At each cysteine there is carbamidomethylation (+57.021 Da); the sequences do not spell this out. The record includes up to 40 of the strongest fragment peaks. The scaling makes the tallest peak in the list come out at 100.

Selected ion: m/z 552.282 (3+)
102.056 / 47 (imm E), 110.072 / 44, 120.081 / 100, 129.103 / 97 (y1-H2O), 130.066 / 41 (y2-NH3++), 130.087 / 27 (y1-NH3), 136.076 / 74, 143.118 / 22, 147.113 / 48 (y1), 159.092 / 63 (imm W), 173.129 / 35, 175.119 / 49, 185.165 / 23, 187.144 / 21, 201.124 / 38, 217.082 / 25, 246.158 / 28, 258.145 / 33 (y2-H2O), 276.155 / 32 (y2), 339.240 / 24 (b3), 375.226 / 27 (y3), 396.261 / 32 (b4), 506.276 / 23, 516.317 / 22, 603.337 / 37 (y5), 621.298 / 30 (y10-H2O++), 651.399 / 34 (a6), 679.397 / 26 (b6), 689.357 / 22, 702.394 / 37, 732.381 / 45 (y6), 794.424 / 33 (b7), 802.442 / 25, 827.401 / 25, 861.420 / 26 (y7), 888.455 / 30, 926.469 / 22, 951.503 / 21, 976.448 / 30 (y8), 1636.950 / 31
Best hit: KPLGPWDEEDLVEK
Confidence: very high
Not ruled out: none
Calculated monoisotopic mass: 1653.8250 Da
Matched intensity: 51%
Backbone bonds with an ion: 9 of 13
Protein: Leucine-rich repeat protein (LRRP), putative (Tb11.01.4390, Q382S6)
Protein positions: 626-639
Protein's organism: Trypanosoma brucei
Observed mass: 1653.824 Da

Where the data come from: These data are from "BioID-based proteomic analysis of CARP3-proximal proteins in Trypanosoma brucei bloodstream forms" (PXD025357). This one is from Trypanosoma brucei. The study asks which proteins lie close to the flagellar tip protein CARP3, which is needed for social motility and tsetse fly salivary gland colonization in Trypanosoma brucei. Conditions of this sample: material: cells; time: bloodstream form. The proteins had been digested by trypsin. Measurements were performed with Q Exactive as the instrument. Fragment peaks have been charge-reduced to 1+ wherever their charge could be determined.